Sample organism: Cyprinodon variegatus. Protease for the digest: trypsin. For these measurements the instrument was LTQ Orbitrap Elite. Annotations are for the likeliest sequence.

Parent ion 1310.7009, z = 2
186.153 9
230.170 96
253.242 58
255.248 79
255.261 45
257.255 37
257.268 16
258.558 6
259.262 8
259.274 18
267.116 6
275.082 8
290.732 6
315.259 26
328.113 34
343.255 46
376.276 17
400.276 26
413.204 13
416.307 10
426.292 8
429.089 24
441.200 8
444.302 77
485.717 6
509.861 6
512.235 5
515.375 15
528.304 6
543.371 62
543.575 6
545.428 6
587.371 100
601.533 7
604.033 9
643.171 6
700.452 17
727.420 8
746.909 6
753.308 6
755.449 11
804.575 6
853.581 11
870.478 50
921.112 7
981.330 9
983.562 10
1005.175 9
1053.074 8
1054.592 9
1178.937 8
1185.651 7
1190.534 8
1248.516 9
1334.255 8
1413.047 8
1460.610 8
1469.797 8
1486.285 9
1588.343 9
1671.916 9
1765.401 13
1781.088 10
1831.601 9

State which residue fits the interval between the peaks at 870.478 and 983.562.
The step is 113.084; leucine or isoleucine (L/I) has residue mass 113.084 and matches it.

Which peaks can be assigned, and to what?
intact tag = 230.170, a1 = 315.259, internal PDD = 328.113, b1 = 343.255, y1 = 376.276, internal TVPD = 413.204, a2 = 416.307, b2-18 = 426.292, internal PDDI = 441.200, b2 = 444.302, internal PDDIA = 512.235, a3 = 515.375, b3 = 543.371, y3 = 587.371, y4 = 700.452, b5 = 755.449, b6 = 870.478, b7 = 983.562, b8 = 1054.592

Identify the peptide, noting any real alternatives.
(tmt)-LTVPDDIAANC(cam)IYMNLPNK(tmt) (99%)

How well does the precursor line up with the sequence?
Calculated m/z 1310.6976 implies an error of +2.5 ppm.